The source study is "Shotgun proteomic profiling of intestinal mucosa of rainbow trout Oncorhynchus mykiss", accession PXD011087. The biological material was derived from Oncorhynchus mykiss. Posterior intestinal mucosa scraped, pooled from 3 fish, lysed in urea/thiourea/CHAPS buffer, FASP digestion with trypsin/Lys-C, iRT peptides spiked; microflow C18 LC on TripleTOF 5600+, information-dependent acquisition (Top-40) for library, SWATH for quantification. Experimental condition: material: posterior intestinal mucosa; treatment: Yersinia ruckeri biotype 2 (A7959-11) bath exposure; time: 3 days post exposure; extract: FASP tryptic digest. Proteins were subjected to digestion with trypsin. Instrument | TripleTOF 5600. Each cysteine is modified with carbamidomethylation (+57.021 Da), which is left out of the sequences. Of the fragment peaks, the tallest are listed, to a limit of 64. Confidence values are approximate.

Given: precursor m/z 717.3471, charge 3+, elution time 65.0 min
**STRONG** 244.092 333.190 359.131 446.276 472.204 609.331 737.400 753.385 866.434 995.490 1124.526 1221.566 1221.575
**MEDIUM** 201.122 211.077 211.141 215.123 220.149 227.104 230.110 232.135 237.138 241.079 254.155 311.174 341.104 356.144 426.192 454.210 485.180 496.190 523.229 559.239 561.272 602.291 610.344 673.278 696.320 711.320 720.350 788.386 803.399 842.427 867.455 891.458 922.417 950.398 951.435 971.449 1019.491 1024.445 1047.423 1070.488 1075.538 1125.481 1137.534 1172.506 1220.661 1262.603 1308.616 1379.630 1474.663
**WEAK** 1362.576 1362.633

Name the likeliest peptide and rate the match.
1) DGADLVSIASPEEEQYITGR: very high

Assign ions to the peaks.
609.331: y5 | 866.434: y7 | 333.190: y3 | 1124.526: y9 | 995.490: y8 | 244.092: b3 | 446.276: y4 | 472.204: b5 | 737.400: y6 | 1221.575: y10 | 753.385: b8-H2O | 201.122: internal SI | 602.291: y10-H2O++ | 215.123: y4-NH3++ | 341.104: b4-H2O | 356.144: internal PEE | 842.427: b9 | 1308.616: y11 | 1379.630: y12 | 227.104: internal PE | 1137.534: b12-H2O | 1362.633: y12-NH3

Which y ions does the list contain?
y3, y4, y5, y6, y7, y8, y9, y10, y11 and y12.

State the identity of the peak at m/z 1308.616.
Peak at m/z 1308.616, assigned y11: the last 11 residues (SPEEEQYITGR), charge 1+.

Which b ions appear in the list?
b3, b5 and b9.

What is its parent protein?
C-type lectin domain-containing protein (GSONMT00026720001, A0A060YF93), residues 36 to 55.